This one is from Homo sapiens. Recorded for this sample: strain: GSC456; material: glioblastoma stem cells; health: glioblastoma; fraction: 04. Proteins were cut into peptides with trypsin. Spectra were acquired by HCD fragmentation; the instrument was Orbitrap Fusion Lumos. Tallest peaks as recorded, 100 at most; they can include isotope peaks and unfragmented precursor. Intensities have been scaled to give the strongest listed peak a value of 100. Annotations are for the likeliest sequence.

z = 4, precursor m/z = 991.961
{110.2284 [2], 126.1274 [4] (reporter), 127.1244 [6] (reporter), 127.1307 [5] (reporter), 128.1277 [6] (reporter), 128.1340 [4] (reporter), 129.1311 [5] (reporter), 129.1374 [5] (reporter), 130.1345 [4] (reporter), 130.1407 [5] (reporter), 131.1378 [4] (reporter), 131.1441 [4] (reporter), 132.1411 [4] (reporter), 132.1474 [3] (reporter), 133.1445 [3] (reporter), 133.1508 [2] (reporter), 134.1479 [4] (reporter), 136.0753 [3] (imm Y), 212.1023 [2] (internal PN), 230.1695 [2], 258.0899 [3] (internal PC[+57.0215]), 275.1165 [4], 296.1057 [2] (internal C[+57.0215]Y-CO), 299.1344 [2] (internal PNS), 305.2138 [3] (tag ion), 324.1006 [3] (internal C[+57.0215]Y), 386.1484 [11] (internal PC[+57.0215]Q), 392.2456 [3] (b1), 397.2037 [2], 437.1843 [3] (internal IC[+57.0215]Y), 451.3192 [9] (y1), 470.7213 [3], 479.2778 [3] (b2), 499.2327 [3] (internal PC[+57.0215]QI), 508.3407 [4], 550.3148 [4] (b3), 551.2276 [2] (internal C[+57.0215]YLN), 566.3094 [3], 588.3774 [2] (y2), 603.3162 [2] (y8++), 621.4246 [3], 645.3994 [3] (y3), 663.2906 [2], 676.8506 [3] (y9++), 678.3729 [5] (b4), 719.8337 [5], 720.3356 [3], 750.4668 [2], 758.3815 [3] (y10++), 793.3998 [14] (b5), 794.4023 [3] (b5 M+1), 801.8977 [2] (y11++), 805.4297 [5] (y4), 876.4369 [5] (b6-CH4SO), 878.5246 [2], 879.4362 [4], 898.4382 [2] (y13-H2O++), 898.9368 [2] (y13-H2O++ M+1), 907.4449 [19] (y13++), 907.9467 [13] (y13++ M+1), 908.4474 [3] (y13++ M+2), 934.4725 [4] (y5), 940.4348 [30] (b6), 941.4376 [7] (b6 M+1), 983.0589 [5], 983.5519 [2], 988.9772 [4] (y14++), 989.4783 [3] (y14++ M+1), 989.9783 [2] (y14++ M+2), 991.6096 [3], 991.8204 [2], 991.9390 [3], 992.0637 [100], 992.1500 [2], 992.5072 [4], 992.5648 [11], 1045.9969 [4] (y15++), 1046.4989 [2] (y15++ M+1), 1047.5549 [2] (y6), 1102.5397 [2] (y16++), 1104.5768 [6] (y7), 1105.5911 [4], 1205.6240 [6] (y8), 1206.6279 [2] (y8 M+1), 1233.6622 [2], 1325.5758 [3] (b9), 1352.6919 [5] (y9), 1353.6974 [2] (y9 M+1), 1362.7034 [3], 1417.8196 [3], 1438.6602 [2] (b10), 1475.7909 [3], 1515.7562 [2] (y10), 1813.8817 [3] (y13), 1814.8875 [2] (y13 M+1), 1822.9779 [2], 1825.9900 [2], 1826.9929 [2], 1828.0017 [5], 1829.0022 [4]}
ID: [+304.2071]-SSAQDM[+15.9949]PC[+57.0215]QIC[+57.0215]YLNYPNSYFTGLEC[+57.0215]GHK[+304.2071] - very high, 99%
Modified residues: a TMTpro tag on the N-terminus, oxidation on M6, carbamidomethylation on C8, carbamidomethylation on C11, carbamidomethylation on C25 and a TMTpro tag on K28 | Molecular formula: C159[13C]14H260N40[15N]4O54S4 | Calculated mass: 3963.8185 Da | Bond coverage: 23 of 27 | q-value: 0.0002 | Protein: E3 ubiquitin-protein ligase ARIH1 (ARIH1, Q9Y4X5) | Neutral mass: 3963.815 Da | Order not shown by the fragments: P7-Q9, C11-Y12, P16-N17